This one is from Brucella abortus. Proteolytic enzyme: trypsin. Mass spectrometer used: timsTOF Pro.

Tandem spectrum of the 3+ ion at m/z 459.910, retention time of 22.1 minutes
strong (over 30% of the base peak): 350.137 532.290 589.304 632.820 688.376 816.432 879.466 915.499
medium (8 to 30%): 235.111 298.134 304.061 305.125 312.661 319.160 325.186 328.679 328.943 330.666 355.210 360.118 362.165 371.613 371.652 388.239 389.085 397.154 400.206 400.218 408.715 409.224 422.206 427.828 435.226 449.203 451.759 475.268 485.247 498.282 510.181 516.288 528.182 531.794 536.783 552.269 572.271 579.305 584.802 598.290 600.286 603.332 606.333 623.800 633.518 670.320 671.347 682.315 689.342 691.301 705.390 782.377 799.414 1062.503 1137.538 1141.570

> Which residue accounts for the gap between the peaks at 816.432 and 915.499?
The gap equals 99.067 and corresponds to valine (V), which has a residue mass of 99.068.

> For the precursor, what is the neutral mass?
1376.708 Da = 3 × (m/z − 1.00728).

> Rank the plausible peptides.
1. LSDFVQVNRN[+0.9840]GK (0.95)

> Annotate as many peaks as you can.
b(3)-H2O: 298.13
y(3): 319.16
internal SDF: 350.14
y(7)-NH3++: 400.21
y(7)++: 408.72
internal SDFV: 449.20
y(4): 475.27
internal VNRN[+0.9840]: 485.25
y(9)++: 531.79
y(5)-NH3: 572.27
y(5): 589.30
y(11)-H2O++: 623.80
y(11)++: 632.82
y(6)-NH3: 671.35
y(6): 688.38
y(7)-NH3: 799.41
y(7): 816.43
y(8): 915.50

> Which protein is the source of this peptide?
DNA gyrase subunit A (gyrA, Q57D40), residues 658 to 669.

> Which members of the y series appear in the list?
y3, y4, y5, y6, y7, y8, y9 and y11.